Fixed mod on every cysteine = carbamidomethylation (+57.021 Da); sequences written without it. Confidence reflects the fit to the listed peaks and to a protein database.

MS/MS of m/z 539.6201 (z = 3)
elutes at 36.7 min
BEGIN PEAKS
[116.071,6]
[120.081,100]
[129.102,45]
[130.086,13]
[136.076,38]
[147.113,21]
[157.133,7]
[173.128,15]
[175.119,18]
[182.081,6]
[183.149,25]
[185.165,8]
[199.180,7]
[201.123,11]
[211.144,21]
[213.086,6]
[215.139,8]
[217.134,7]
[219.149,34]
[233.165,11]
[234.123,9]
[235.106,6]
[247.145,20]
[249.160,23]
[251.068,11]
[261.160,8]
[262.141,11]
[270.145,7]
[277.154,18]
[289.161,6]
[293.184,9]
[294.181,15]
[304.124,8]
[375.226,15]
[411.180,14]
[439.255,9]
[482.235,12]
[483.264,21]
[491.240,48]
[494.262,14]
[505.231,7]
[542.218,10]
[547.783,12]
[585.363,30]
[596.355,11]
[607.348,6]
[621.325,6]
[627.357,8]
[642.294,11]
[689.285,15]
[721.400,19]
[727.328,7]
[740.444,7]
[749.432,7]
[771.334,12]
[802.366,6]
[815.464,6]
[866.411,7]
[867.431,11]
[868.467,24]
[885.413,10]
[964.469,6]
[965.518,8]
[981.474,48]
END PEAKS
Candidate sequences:
#1 VFIYLPLEHSENR (prob. 0.99)
Mods: none
Elemental formula: C75H113N19O21
Theoretical neutral mass: 1615.8358 Da
Error: +1.6 ppm
Matched intensity: 38%
Observed mass: 1615.838 Da
Ions assigned: {"175.119": "y1", "289.161": "y2", "505.231": "y4", "642.294": "y5", "771.334": "y6", "981.474": "y8", "491.240": "y8^2", "547.783": "y9^2", "247.145": "b2", "866.411": "y7-H2O", "482.235": "y8-H2O^2", "219.149": "a2", "120.081": "immonium F", "136.076": "immonium Y"}

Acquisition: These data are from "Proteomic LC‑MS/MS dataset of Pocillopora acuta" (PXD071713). The sample comes from Pocillopora acuta. Recorded for this sample: material: whole larvae (pool of 10); time: planula larva. Digestion of the proteins employed trypsin. Spectra were acquired by HCD fragmentation; the instrument was Q Exactive HF.